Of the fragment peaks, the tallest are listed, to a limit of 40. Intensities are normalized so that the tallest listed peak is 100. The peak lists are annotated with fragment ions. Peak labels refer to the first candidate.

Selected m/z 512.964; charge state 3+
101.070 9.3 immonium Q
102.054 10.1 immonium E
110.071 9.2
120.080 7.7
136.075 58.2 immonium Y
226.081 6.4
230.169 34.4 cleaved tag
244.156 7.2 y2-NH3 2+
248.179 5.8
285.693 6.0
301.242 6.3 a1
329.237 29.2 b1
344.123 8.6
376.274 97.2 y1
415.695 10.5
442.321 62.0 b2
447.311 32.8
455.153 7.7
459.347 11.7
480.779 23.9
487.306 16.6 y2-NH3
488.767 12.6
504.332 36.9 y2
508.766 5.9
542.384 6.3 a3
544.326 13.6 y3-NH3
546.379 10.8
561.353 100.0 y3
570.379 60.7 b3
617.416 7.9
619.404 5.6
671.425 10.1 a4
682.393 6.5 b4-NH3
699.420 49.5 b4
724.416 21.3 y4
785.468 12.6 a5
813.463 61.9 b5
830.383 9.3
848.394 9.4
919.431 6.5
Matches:
* (tmt)-VLQENYGQK(tmt)	high
Intensity explained: 78% | Backbone bonds with an ion: 8 of 8 | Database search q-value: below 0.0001 | Protein's organism: Felis catus | Residues whose order the peaks leave open: none

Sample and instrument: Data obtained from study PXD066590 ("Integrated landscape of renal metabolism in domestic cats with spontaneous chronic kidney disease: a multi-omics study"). In terms of species, the sample is from Felis catus. Conditions of this sample: material: kidney cortex. The digestion used trypsin. The data come from Orbitrap Fusion Lumos.